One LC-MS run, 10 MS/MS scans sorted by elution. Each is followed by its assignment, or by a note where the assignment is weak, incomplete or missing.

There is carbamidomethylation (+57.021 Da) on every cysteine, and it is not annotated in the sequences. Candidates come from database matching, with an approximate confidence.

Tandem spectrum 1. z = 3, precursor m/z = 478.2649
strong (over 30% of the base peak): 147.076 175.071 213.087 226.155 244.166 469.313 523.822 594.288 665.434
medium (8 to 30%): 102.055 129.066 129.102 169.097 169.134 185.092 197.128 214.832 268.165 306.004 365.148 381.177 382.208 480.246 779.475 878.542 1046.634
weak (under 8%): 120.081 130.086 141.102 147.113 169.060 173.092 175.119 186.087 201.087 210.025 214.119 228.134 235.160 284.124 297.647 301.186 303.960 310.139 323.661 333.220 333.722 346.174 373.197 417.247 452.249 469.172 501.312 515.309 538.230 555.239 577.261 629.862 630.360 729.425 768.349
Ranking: {"SSPDPAVNPVPKPK": "99%"}
Explained peaks: {"y1-H2O": 129.102, "y1-NH3": 130.086, "int(PA-CO)": 141.102, "a2": 147.076, "y1": 147.113, "int(PA)": 169.097, "int(PV-CO)": 169.134, "b2": 175.071, "int(SP)": 185.092, "int(PV)": 197.128, "int(PD)": 213.087, "int(VN)": 214.119, "y2-H2O": 226.155, "y4++": 235.160, "y2": 244.166, "int(PAV)": 268.165, "int(DPA)": 284.124, "int(PDP)": 310.139, "y6++": 333.220, "int(PDPA)": 381.177, "int(PAVN)": 382.208, "y4": 469.313, "int(PDPAV)": 480.246, "y10-NH3++": 515.309, "y10++": 523.822, "b6": 555.239, "int(PDPAVN)": 594.288, "y12++": 629.862, "y6": 665.434, "b8": 768.349, "y7": 779.475, "y8": 878.542, "y10": 1046.634}

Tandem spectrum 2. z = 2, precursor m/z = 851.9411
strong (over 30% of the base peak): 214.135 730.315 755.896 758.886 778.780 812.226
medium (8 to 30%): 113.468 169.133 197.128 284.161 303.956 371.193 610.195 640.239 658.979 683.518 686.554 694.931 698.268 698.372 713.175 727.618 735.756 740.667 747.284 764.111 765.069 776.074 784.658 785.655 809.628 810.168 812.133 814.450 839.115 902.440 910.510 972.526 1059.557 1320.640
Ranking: {"SVPVSSSSGAAQNSGIVR": "90%"}
Explained peaks: {"b3": 284.161, "y16++": 758.886, "y10": 972.526, "y11": 1059.557, "y14": 1320.640}

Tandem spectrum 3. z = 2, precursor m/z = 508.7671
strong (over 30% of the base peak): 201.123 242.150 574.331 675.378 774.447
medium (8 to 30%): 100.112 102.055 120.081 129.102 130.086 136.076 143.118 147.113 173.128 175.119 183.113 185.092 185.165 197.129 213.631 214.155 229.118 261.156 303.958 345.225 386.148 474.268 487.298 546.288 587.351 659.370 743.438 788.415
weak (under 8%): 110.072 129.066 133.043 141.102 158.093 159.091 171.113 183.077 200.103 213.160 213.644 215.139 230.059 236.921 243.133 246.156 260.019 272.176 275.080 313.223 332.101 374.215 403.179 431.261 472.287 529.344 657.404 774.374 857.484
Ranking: {"DLEIDAVNK": "99%"}
Explained peaks: {"imm. E": 102.055, "y1-H2O": 129.102, "y1-NH3": 130.086, "y1": 147.113, "a2": 201.123, "b2": 229.118, "y2": 261.156, "y4": 431.261, "y5": 546.288, "y6": 659.370, "y7": 788.415}

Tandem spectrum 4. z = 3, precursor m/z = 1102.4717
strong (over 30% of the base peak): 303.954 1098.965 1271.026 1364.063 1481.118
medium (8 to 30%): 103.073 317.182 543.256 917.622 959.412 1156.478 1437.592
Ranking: {"STGVSFWTQDSDENEQERQSDTEDGSSKR": "60%"}
Explained peaks: {"y19++": 1098.965, "b20++": 1156.478, "y22++": 1271.026, "y23++": 1364.063, "y24++": 1437.592, "y25++": 1481.118}

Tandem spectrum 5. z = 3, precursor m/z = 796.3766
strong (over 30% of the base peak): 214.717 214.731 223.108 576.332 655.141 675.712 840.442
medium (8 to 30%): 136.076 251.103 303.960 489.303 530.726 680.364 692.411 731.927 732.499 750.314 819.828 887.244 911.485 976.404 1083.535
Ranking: {"SYNDRNPETLNGDATYSSLAAK": "90%"}
Explained peaks: {"imm. Y": 136.076, "a2": 223.108, "b2": 251.103, "y5": 489.303, "b9-NH3++": 530.726, "y6": 576.332, "b6": 750.314, "y8": 840.442, "y9": 911.485, "b8": 976.404, "y11": 1083.535}

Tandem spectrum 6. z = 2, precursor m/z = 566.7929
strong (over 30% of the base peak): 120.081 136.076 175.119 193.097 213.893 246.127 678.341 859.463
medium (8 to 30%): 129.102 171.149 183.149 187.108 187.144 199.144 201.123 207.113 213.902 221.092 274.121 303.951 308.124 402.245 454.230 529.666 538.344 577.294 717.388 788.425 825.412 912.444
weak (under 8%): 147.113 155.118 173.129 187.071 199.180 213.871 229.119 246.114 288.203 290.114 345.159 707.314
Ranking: {"CIAASLDLNR": "99%"}
Explained peaks: {"y1": 175.119, "a2": 246.127, "b2": 274.121, "b3": 345.159, "y3": 402.245, "y6": 717.388, "y7": 788.425, "y8": 859.463}

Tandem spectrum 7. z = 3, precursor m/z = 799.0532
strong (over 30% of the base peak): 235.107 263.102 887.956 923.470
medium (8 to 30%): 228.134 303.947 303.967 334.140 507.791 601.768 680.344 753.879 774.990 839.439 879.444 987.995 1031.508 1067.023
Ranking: {"DFASEAPTAPLSDACPLSPHRR": "90%"}
Explained peaks: {"a2": 235.107, "b2": 263.102, "b3": 334.140, "y16-NH3++": 879.444, "y16++": 887.956, "y17++": 923.470, "y18++": 987.995, "y19++": 1031.508, "y20++": 1067.023}

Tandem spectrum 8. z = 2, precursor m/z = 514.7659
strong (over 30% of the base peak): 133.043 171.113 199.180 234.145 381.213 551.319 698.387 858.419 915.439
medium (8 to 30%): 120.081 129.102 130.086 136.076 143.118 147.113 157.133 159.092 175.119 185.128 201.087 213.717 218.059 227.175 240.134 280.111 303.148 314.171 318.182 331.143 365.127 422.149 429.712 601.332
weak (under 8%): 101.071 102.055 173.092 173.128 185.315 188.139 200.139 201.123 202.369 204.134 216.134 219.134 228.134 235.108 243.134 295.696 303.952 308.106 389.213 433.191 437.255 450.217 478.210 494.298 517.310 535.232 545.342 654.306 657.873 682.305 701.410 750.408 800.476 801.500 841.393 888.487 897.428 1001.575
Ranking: {"LGCFGLFSK": "99%"}
Explained peaks: {"imm. F": 120.081, "y1-H2O": 129.102, "y1-NH3": 130.086, "imm. C(cam)": 133.043, "a2": 143.118, "y1": 147.113, "b2": 171.113, "y2-H2O": 216.134, "int(GC)": 218.059, "y2": 234.145, "int(FS)": 235.108, "int(CF-CO)": 280.111, "a3": 303.148, "int(CF)": 308.106, "int(FGL)": 318.182, "b3": 331.143, "int(GCF)": 365.127, "y3": 381.213, "int(GCFG)": 422.149, "y7++": 429.712, "a4": 450.217, "b4": 478.210, "y4": 494.298, "b5": 535.232, "y5": 551.319, "y6": 698.387, "y7-NH3": 841.393, "y7": 858.419, "y8-H2O": 897.428, "y8": 915.439}

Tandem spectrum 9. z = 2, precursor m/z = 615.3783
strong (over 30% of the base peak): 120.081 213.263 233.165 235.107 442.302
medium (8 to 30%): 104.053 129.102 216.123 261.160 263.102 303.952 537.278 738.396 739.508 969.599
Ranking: {"FLTEALLPVVK": "90%"}
Explained peaks: {"imm. F": 120.081, "y1-H2O": 129.102, "a2": 233.165, "b2": 261.160, "y4": 442.302, "y7": 739.508, "y9": 969.599}

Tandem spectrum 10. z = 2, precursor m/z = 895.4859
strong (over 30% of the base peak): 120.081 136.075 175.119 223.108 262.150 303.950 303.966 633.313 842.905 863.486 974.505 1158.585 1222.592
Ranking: {"KNLLVTM[Oxidation]LIDQLCGR": "90%"}
Explained peaks: {"y1": 175.119, "y5": 633.313, "p-CH4SO++": 863.486, "y8": 974.505, "y10": 1222.592}

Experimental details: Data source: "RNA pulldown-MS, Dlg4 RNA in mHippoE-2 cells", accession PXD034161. Organism of origin: Mus musculus. Recorded for this sample: strain: mHippoE-2; material: hippocampal cell line lysate; extract: RNA pulldown, streptavidin-agarose, biotin elution. The sample was digested using trypsin. Data were collected on Q Exactive HF.